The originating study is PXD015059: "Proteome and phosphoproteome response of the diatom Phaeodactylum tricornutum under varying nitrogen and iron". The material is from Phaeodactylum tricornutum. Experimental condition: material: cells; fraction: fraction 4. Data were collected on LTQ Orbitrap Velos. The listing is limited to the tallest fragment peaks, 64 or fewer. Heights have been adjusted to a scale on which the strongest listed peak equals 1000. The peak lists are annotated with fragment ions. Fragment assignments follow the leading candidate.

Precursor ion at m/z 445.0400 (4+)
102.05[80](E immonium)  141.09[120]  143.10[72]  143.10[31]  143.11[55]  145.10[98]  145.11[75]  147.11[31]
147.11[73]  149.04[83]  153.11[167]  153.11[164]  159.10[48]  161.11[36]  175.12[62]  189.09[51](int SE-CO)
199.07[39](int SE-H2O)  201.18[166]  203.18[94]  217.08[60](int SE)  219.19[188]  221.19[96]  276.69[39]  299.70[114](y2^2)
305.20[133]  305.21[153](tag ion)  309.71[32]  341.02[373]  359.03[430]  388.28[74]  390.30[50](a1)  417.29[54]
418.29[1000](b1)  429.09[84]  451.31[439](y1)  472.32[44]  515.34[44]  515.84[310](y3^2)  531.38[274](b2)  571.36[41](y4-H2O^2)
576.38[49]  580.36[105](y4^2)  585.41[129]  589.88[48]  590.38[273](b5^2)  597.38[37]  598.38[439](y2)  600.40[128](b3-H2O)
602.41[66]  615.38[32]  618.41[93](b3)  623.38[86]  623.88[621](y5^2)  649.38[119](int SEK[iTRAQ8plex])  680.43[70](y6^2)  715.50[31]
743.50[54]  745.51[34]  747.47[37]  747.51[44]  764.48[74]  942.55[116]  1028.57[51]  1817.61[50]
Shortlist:
- [iTRAQ8plex]-LISEK[iTRAQ8plex]FK[iTRAQ8plex]: 99%
Modified residues: an iTRAQ 8-plex tag on the N-terminus, an iTRAQ 8-plex tag on K5 and an iTRAQ 8-plex tag on K7; Calculated mass: 1776.1277 Da; Precursor mass error: +1.8 ppm; Explained intensity: 53%; Backbone bonds with an ion: 6 of 6; Precursor neutral mass: 1776.131 Da